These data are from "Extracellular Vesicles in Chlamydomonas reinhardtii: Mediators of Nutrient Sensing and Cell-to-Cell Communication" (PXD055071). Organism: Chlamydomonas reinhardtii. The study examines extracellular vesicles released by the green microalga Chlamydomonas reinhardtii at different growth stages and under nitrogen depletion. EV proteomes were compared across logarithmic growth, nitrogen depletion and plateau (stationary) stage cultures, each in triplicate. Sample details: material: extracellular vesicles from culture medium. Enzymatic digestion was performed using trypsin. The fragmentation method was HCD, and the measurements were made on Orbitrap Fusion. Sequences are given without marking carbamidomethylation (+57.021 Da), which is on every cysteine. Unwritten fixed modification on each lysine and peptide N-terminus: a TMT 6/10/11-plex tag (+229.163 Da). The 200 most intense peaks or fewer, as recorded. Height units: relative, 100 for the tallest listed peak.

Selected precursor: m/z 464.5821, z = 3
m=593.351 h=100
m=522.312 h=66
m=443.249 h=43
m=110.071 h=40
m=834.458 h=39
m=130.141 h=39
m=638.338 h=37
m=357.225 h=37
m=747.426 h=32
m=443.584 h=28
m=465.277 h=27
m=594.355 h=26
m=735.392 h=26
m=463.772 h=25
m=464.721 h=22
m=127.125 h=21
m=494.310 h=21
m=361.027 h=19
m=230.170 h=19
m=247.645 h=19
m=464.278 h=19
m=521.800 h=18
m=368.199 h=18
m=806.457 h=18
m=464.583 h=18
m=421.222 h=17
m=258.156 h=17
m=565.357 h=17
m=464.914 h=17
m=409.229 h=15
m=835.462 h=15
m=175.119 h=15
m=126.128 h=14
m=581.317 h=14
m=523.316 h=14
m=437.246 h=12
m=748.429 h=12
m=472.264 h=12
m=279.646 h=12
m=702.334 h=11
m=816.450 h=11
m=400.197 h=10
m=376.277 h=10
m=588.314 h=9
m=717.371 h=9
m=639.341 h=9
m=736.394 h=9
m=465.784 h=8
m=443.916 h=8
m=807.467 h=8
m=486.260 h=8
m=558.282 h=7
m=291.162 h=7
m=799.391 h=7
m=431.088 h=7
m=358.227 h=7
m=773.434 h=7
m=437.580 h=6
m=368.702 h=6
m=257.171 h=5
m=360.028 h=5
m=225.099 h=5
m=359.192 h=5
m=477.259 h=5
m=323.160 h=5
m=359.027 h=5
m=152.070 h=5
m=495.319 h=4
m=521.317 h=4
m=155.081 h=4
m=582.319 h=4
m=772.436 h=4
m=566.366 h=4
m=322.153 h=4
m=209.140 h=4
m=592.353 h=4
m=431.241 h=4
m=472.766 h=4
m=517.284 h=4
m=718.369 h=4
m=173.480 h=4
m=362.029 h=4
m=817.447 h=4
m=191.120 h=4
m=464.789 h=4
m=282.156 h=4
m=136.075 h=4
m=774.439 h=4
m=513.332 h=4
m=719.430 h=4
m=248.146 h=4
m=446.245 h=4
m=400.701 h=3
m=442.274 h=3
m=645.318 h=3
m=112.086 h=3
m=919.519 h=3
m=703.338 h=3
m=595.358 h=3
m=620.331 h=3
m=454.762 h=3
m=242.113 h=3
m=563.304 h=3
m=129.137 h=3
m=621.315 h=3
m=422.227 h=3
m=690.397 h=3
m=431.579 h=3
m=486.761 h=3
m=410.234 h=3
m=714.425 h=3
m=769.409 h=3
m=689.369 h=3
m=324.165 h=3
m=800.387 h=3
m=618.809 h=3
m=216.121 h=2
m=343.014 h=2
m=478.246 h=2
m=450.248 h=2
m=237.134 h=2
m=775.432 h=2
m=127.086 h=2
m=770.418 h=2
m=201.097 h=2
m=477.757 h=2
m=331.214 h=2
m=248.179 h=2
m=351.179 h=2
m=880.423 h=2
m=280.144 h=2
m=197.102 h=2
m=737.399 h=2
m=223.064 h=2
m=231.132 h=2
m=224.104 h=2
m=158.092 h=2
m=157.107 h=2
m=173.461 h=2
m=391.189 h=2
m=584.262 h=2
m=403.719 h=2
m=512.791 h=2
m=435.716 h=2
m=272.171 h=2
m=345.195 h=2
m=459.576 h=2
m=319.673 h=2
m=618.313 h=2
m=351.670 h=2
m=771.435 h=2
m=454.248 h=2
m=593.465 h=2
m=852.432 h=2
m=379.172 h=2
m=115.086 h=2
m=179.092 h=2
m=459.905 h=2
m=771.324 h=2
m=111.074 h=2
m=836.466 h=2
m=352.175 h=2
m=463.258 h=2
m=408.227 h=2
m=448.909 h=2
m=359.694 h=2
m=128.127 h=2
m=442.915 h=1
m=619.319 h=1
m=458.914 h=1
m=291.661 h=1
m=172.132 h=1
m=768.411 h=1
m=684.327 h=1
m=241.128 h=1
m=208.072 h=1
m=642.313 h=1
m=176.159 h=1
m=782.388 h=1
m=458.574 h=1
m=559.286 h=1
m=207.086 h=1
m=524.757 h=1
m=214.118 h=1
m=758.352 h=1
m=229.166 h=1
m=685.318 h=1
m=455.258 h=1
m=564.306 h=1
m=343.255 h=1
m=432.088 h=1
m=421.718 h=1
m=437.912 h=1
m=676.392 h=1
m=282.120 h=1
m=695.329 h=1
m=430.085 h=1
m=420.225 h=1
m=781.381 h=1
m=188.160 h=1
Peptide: not identified